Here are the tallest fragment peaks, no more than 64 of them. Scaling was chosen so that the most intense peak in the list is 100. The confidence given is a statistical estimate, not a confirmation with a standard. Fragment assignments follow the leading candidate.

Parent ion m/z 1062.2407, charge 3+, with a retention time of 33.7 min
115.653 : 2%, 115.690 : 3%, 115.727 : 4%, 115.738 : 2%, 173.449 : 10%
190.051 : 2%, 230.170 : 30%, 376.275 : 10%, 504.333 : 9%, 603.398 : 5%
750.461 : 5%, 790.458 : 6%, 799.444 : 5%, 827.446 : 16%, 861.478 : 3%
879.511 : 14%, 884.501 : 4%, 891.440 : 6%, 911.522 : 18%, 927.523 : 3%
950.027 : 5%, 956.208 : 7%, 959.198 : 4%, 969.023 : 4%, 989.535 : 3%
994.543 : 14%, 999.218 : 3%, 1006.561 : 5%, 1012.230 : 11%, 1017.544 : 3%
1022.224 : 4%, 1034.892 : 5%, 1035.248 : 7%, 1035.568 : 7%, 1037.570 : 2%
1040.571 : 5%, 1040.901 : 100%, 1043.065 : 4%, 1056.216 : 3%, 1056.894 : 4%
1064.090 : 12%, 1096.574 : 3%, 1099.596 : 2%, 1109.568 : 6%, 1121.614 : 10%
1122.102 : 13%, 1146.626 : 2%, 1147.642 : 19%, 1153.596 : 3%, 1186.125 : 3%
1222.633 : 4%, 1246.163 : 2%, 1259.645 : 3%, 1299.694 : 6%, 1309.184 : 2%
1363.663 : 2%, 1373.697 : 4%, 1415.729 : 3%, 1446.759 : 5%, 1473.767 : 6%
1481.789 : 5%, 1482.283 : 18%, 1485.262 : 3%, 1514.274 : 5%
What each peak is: 376.275 is y1 +K(tmt) | 504.333 is y2 +Q | 603.398 is y3 +V | 750.461 is y4 +F | 879.511 is y5 +E | 994.543 is y6 +D | 1109.568 is y7 +D | 1222.633 is y8 +L | 790.458 is y9 2+ +K(tmt) | 911.522 is y11 2+ +LE | 969.023 is y12 2+ +D | 1147.642 is y15 2+ +PIF | 956.208 is y18 3+ +SQK(tmt) | 999.218 is y19 3+ +E | 190.051 is b1 +(ac)-M(ox) | 891.440 is b5 | 1363.663 is b9 | 1153.596 is b15 2+ | 827.446 is b5-CH4SO | 1040.901 is prec-CH4SO 3+ | 1056.216 is prec-H2O 3+ | 230.170 is cleaved tag
Leading candidate: (ac)-M(ox)ESQK(tmt)PIFDLEK(tmt)LDDEFVQK(tmt) (almost certain, 99%)
PTMs: acetylation on the N-terminus, oxidation on M1, a TMT 6/10/11-plex tag on K5, a TMT 6/10/11-plex tag on K12 and a TMT 6/10/11-plex tag on K20
Share of listed intensity explained: 58%
Bonds covered: 14 of 19
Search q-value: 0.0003
Precursor neutral mass: 3183.700 Da
Order not fixed by the main ion series: S3-K5, P6-F8, L10-E11

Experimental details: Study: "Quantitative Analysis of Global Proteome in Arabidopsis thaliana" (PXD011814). This one is from Arabidopsis thaliana. Conditions of this sample: material: seedling. Proteins were digested with trypsin. Run on Q Exactive, fragmented with HCD.